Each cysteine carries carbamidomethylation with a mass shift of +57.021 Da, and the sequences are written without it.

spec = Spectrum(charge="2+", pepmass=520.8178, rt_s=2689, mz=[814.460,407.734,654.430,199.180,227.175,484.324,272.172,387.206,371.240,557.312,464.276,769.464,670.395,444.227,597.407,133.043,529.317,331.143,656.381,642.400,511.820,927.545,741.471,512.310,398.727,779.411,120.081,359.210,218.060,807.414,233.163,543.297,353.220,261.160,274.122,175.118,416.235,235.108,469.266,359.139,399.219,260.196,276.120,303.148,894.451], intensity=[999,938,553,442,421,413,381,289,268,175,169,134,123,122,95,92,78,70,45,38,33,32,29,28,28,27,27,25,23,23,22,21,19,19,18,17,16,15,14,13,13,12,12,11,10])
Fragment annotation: {"814.460": "y7", "407.734": "y7(2+)", "654.430": "y6", "199.180": "a2", "227.175": "b2", "484.324": "y4", "272.172": "y2", "387.206": "b3", "371.240": "y3", "557.312": "b5", "464.276": "y8(2+)", "769.464": "b7", "670.395": "b6", "444.227": "b4", "597.407": "y5", "133.043": "imm(C(cam))", "529.317": "a5", "331.143": "int LCG", "642.400": "a6", "927.545": "y8", "741.471": "a7", "512.310": "parent-NH3(2+)", "359.210": "a3", "218.060": "int CG", "274.122": "int LC", "175.118": "y1", "416.235": "a4", "399.219": "y7-NH3(2+)"}
Candidates:
  LLCGLLVPR: 99%
PTMs: only the fixed ones
Calculated mass: 1039.6212 Da
Mass error: -0.2 ppm
Residues whose order the peaks leave open: none

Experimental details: Experimental condition: run type: standard. MS2 fragmentation method: HCD. Origin: chemical peptide synthesis.